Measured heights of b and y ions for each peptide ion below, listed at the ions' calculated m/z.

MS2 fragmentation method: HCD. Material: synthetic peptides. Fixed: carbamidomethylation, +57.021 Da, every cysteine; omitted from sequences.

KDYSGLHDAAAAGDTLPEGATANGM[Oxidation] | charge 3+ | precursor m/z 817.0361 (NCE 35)
166.053 / 100 [y1],
223.075 / 63 [y2],
244.129 / 11 [b2],
337.118 / 20 [y3],
458.712 / 24 [b8²⁺],
494.225 / 33 [b4],
494.230 / 33 [b9²⁺],
529.749 / 43 [b10²⁺],
565.267 / 37 [b11²⁺],
600.786 / 17 [b12²⁺],
629.297 / 7 [b13²⁺],
664.330 / 10 [b6],
686.810 / 24 [b14²⁺],
737.334 / 24 [b15²⁺],
793.876 / 13 [b16²⁺],
801.389 / 14 [b7],
863.356 / 24 [y9],
916.416 / 10 [b8],
987.453 / 6 [b9],
1058.490 / 10 [b10],
1129.527 / 13 [b11],
1200.564 / 9 [b12]

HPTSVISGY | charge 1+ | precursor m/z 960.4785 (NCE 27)
235.119 / 100 [b2],
239.103 / 2 [y2],
326.135 / 5 [y3],
336.167 / 6 [b3],
423.199 / 6 [b4],
439.219 / 8 [y4],
522.267 / 21 [b5],
538.287 / 2 [y5],
625.319 / 3 [y6],
635.351 / 31 [b6],
722.383 / 12 [b7],
726.367 / 10 [y7],
779.405 / 10 [b8],
823.420 / 37 [y8]

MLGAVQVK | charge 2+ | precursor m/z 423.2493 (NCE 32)
147.113 / 7 [y1],
245.132 / 13 [b2],
246.181 / 14 [y2],
302.153 / 5 [b3],
357.729 / 1 [y7²⁺],
373.190 / 1 [b4],
374.240 / 14 [y3],
473.308 / 11 [y4],
544.345 / 7 [y5],
601.367 / 100 [y6],
714.451 / 30 [y7]

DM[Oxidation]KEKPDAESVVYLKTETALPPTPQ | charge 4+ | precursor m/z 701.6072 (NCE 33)
147.076 / 38 [y1],
244.129 / 100 [y2],
263.070 / 3 [b2],
345.177 / 1 [y3],
391.165 / 1 [b3],
430.695 / 1 [b7²⁺],
442.230 / 1 [y4],
520.207 / 2 [b4],
530.734 / 1 [b9²⁺],
539.282 / 11 [y5],
574.250 / 3 [b10²⁺],
623.785 / 4 [b11²⁺],
648.302 / 2 [b5],
652.366 / 1 [y6],
673.319 / 5 [b12²⁺],
718.021 / 1 [b19³⁺],
754.851 / 1 [b13²⁺],
779.430 / 1 [y14²⁺],
811.393 / 2 [b14²⁺],
925.964 / 1 [b16²⁺],
1076.528 / 2 [b19²⁺],
1133.070 / 2 [b20²⁺]

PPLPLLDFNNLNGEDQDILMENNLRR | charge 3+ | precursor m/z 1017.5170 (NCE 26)
175.119 / 32 [y1],
195.113 / 11 [b2],
308.197 / 77 [b3],
336.699 / 15 [y5²⁺],
401.220 / 12 [y6²⁺],
518.334 / 13 [b5],
579.824 / 46 [y9²⁺],
631.418 / 10 [b6],
701.367 / 70 [y11²⁺],
746.445 / 19 [b7],
758.880 / 19 [y12²⁺],
965.476 / 17 [y16²⁺],
1153.053 / 40 [y19²⁺],
1210.567 / 45 [y20²⁺],
1267.109 / 16 [y21²⁺],
1323.651 / 23 [y22²⁺],
1372.177 / 100 [y23²⁺],
1428.719 / 20 [y24²⁺]

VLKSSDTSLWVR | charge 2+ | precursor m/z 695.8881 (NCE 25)
175.119 / 4 [y1],
213.160 / 9 [b2],
274.187 / 3 [y2],
341.255 / 5 [b3],
381.219 / 1 [y6²⁺],
428.287 / 7 [b4],
460.267 / 4 [y3],
515.319 / 1 [b5],
589.812 / 100 [y10²⁺],
630.346 / 7 [b6],
646.354 / 21 [y11²⁺],
660.383 / 2 [y5],
761.430 / 10 [y6],
876.457 / 9 [y7],
963.489 / 19 [y8],
1050.521 / 65 [y9],
1178.616 / 21 [y10],
1216.657 / 1 [b11]

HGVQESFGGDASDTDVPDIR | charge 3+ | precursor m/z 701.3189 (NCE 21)
175.119 / 10 [y1],
250.645 / 8 [y4²⁺],
288.203 / 29 [y2],
393.182 / 4 [b7²⁺],
408.217 / 4 [y7²⁺],
421.693 / 7 [b8²⁺],
500.283 / 100 [y4],
507.717 / 29 [b10²⁺],
509.246 / 7 [y9²⁺],
543.236 / 27 [b11²⁺],
551.257 / 8 [b5],
586.752 / 17 [b12²⁺],
599.351 / 23 [y5],
638.289 / 14 [b6],
644.265 / 10 [b13²⁺],
659.299 / 5 [y13²⁺],
694.789 / 25 [b14²⁺],
714.378 / 36 [y6],
752.303 / 26 [b15²⁺],
785.358 / 24 [b7],
801.837 / 9 [b16²⁺],
815.426 / 26 [y7],
842.379 / 8 [b8],
899.401 / 6 [b9],
930.453 / 22 [y8],
1014.428 / 16 [b10],
1017.485 / 25 [y9],
1085.465 / 19 [b11],
1287.524 / 6 [b13]

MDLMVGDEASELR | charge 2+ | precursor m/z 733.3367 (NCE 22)
175.119 / 3 [y1],
247.075 / 10 [b2],
288.203 / 4 [y2],
360.159 / 40 [b3],
417.246 / 2 [y3],
488.241 / 2 [y9²⁺],
491.199 / 24 [b4],
504.278 / 6 [y4],
553.761 / 3 [y10²⁺],
575.315 / 6 [y5],
590.268 / 30 [b5],
610.303 / 13 [y11²⁺],
647.289 / 4 [b6],
667.816 / 1 [y12²⁺],
704.357 / 6 [y6],
762.316 / 3 [b7],
819.384 / 10 [y7],
876.406 / 100 [y8],
891.359 / 2 [b8],
962.396 / 3 [b9],
975.474 / 53 [y9],
1049.428 / 1 [b10],
1106.515 / 18 [y10],
1178.470 / 1 [b11],
1219.599 / 4 [y11],
1291.554 / 1 [b12],
1334.626 / 1 [y12]

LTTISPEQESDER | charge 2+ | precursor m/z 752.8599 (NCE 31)
175.119 / 14 [y1],
215.139 / 23 [b2],
304.162 / 31 [y2],
316.187 / 9 [b3],
429.271 / 3 [b4],
495.212 / 25 [y8²⁺],
506.221 / 9 [y4],
516.303 / 4 [b5],
538.728 / 9 [y9²⁺],
635.263 / 8 [y5],
763.322 / 11 [y6],
892.364 / 7 [y7],
989.417 / 100 [y8],
1076.449 / 82 [y9],
1189.533 / 14 [y10],
1290.581 / 12 [y11]